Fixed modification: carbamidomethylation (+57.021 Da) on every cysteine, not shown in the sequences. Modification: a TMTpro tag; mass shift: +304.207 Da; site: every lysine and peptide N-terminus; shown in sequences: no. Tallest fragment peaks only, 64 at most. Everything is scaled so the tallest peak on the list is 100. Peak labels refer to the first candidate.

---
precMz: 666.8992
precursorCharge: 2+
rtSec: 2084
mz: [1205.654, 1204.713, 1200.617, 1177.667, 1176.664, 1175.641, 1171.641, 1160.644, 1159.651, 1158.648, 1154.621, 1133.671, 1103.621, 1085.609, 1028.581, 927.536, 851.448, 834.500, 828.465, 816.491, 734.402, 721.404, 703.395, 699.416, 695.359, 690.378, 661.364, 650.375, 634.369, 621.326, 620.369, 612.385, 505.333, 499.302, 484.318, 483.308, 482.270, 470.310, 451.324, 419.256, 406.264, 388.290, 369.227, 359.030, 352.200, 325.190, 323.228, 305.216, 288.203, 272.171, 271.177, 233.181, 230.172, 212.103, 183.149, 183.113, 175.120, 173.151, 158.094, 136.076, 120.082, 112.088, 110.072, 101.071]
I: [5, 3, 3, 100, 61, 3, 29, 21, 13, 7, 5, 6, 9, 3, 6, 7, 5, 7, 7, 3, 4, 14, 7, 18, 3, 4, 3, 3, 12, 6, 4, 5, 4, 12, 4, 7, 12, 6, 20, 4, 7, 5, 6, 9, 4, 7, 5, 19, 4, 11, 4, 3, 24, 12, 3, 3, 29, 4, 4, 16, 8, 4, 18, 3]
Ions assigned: 175.12 (y1); 288.20 (y2); 499.30 (y4); 612.39 (y5); 699.42 (y6); 828.47 (y7); 927.54 (y8); 406.26 (b1); 505.33 (b2); 634.37 (b3); 721.40 (b4); 834.50 (b5); 158.09 (y1-NH3); 271.18 (y2-NH3); 482.27 (y4-NH3); 703.40 (b4-H2O); 816.49 (b5-H2O); 325.19 (internal-LPN); 112.09 (R-NH3 immonium); 305.22 (intact tag)
Call: TVESLPNLR
ID confidence: 99%
Elemental formula: C52[13C]7H102N14[15N]2O18
Neutral mass: 1331.784 Da

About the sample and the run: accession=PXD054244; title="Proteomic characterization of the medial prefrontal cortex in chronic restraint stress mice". The sample was sourced from Mus musculus. The sample was digested using trypsin. Mass spectrometer used: Orbitrap Fusion Lumos.